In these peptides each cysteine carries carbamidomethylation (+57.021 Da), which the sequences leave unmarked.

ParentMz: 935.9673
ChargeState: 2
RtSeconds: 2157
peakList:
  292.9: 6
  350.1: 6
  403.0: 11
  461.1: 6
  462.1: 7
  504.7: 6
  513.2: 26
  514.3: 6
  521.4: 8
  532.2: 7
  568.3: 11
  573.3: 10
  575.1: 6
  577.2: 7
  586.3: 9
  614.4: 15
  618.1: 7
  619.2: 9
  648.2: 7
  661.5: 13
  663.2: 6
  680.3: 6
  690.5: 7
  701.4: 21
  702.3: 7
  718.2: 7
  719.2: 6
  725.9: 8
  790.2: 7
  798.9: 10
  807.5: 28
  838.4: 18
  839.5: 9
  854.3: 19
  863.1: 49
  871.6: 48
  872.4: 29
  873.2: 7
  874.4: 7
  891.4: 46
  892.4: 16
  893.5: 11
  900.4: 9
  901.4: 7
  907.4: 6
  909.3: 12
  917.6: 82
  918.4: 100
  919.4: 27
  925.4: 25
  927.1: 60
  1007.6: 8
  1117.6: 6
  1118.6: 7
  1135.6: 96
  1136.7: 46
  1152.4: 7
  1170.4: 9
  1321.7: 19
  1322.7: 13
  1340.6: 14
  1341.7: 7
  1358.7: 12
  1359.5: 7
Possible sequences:
1) EQYEGEPLSHSTPIRK (very strong)
Elemental formula: C81H127N23O28
Calculated monoisotopic mass: 1869.9221 Da
Mass error: -1.1 ppm
Explained intensity: 54%
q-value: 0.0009
Protein match: Agmatinase (HNR31_001204, A0A7W0BZS8)
Protein positions: 142-157
Residues whose order the peaks leave open: G5-E6, P7-L8, P13-R15
Explained peaks: 403.0 -> b3-H2O, 513.2 -> y4, 514.3 -> y4 iso1, 532.2 -> b4-H2O, 568.3 -> y10++, 614.4 -> y5, 661.5 -> y12++, 701.4 -> y6, 702.3 -> y6 iso1, 718.2 -> b6-H2O, 725.9 -> y13++, 807.5 -> y14++, 838.4 -> y7, 839.5 -> y7 iso1, 863.1 -> b15++, 871.6 -> y15++, 925.4 -> y8, 927.1 -> p-H2O++, 1117.6 -> y10-H2O, 1118.6 -> y10-NH3, 1135.6 -> y10, 1136.7 -> y10 iso1, 1152.4 -> b10-H2O, 1170.4 -> b10, 1321.7 -> y12, 1322.7 -> y12 iso1, 1340.6 -> b12-H2O, 1341.7 -> b12-H2O iso1, 1358.7 -> b12, 1359.5 -> b12 iso1

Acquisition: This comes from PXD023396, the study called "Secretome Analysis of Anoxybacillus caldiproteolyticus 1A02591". The sample originates from Thermaerobacillus caldiproteolyticus. The sample was digested using trypsin. Mass spectrometer LTQ Orbitrap Elite, fragmentation CID. Fragment masses are of low resolution, good to about 0.5 m/z.